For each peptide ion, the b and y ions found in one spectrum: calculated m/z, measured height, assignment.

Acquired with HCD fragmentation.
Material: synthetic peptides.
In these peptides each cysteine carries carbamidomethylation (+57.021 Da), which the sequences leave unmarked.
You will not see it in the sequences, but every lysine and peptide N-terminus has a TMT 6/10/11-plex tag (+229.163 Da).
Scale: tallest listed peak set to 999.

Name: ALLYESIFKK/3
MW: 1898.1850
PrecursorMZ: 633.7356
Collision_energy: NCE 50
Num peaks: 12
301.207 999 b1
376.276 270 y1
414.291 819 b2
527.375 519 b3
690.439 190 b4
733.534 50 y2
819.481 200 b5
880.602 50 y3
906.513 120 b6
1019.597 10 b7
1080.718 10 y5
1372.824 10 y7

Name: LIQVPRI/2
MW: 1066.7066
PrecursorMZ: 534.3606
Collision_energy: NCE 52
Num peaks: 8
343.254 989 b1
385.256 210 y3
456.338 999 b2
484.324 60 y4
584.397 779 b3
612.383 170 y5
683.465 90 b4
725.467 80 y6

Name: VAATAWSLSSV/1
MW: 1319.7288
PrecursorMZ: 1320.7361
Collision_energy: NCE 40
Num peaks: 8
205.118 20 y2
329.239 909 b1
400.276 999 b2
471.313 899 b3
572.361 859 b4
643.398 450 b5
829.477 80 b6
916.509 60 b7

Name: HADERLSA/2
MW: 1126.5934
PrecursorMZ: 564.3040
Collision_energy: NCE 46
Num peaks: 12
177.087 170 y2
290.171 30 y3
341.672 90 b4^2
367.229 460 b1
419.722 110 b5^2
438.266 220 b2
446.272 260 y4
553.293 749 b3
575.315 999 y5
682.336 180 b4
690.342 100 y6
761.379 110 y7

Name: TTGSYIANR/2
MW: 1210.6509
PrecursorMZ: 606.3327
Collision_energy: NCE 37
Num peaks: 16
175.119 440 y1
289.162 60 y2
331.218 180 b1
360.199 70 y3
432.266 80 b2
473.283 50 y4
489.287 80 b3
576.319 420 b4
636.346 60 y5
723.378 60 y6
739.382 999 b5
780.400 190 y7
852.466 450 b6
881.448 360 y8
923.504 240 b7
1037.547 240 b8

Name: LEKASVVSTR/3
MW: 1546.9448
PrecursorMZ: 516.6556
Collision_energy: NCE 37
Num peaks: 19
175.119 749 y1
276.167 50 y2
343.254 110 b1
363.199 60 y3
415.281 120 b3^2
450.800 130 b4^2
462.267 120 y4
472.297 180 b2
494.316 699 b5^2
538.835 250 y8^2
543.850 999 b6^2
561.336 100 y5
593.384 669 b7^2
603.356 420 y9^2
636.900 430 b8^2
648.367 160 y6
687.424 430 b9^2
719.405 190 y7
987.624 20 b5

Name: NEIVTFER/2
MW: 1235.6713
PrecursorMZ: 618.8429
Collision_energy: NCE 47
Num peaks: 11
175.119 719 y1
304.162 60 y2
344.213 280 b1
451.230 50 y3
473.256 999 b2
552.278 50 y4
586.340 519 b3
651.346 70 y5
685.408 210 b4
764.430 60 y6
786.456 70 b5

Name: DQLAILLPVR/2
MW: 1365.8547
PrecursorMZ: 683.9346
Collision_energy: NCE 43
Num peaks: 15
175.119 819 y1
345.197 669 b1
371.240 310 y3
473.256 450 b2
484.324 100 y4
586.340 400 b3
597.408 90 y5
657.377 999 b4
710.492 100 y6
770.461 839 b5
781.529 140 y7
883.545 420 b6
894.614 90 y8
996.629 90 b7
1022.672 370 y9

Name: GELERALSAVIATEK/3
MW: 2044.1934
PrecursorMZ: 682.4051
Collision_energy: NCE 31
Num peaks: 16
287.192 60 b1
303.687 40 y3^2
376.276 629 y1
407.735 320 b5^2
416.234 190 b2
443.253 100 b6^2
499.795 80 b7^2
505.318 400 y2
529.318 230 b3
543.311 240 b8^2
578.830 679 b9^2
606.366 709 y3
628.364 999 b10^2
658.361 210 b4
677.403 949 y4
684.906 629 b11^2

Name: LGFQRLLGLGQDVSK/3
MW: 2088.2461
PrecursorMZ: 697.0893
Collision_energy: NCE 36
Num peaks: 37
343.254 220 b1
376.276 220 y1
400.276 60 b2
403.234 20 y5^2
416.256 120 b5^2
431.745 20 y6^2
463.308 440 y2
472.798 40 b6^2
529.340 60 b7^2
547.344 80 b3
557.850 120 b8^2
562.376 589 y3
614.392 90 b9^2
642.903 100 b10^2
675.403 60 b4
677.403 260 y4
706.932 90 b11^2
707.933 30 y11^2
764.446 999 b12^2
771.962 40 y12^2
805.462 70 y5
813.980 100 b13^2
831.504 20 b5
845.496 90 y13^2
857.496 90 b14^2
862.483 320 y6
874.007 440 y14^2
944.588 30 b6
975.567 50 y7
1032.589 200 y8
1057.672 60 b7
1114.693 40 b8
1145.673 80 y9
1227.777 60 b9
1258.757 70 y10
1284.799 50 b10
1527.885 90 b12